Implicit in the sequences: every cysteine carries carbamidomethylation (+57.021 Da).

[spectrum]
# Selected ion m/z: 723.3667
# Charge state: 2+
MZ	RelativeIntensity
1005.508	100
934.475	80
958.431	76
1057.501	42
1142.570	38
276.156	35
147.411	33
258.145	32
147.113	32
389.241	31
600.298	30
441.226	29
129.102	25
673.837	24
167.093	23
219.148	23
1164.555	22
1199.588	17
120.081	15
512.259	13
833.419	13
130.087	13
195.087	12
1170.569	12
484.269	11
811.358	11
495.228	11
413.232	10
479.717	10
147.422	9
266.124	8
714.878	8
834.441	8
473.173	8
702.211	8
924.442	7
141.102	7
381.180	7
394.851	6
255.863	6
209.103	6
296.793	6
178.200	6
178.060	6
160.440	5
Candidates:
1. VFGHATSEEVLEK (confidence 99%)
Chemical formula: C64H100N16O22 | Share of listed intensity explained: 82% | Backbone bonds with an ion: 10 of 12 | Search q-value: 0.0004 | Source protein: Protein disulfide-isomerase (LOC113501793, A0A7E5WEJ6) | Position in protein: 180-192 | Peptide ends: one end was not made by the enzyme
Peaks accounted for:
y_9	1005.508
y_8	934.475
b_9	958.431
b_10	1057.501
y_10	1142.570
y_2	276.156
y_2-H2O	258.145
y_1	147.113
y_3	389.241
y_11^2	600.298
b_4	441.226
y_1-H2O	129.102
y_12^2	673.837
internal GH-CO	167.093
a_2	219.148
y_11	1199.588
Imm-F	120.081
b_5	512.259
y_7	833.419
y_1-NH3	130.087
internal GH	195.087
b_11	1170.569
a_5	484.269
a_4	413.232
b_9^2	479.717
internal GHA	266.124
internal HA	209.103

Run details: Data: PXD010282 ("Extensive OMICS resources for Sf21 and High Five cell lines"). The study's record names Spodoptera frugiperda and Trichoplusia ni. Experimental condition: strain: High Five; material: cells; extract: tryptic peptides, high pH reversed-phase prefractionated; method: MaxQuant Andromeda peak list, HCD FTMS. The peptides result from digestion with trypsin. The peak lists were processed by MaxQuant, which moves fragments of known charge to their 1+ m/z.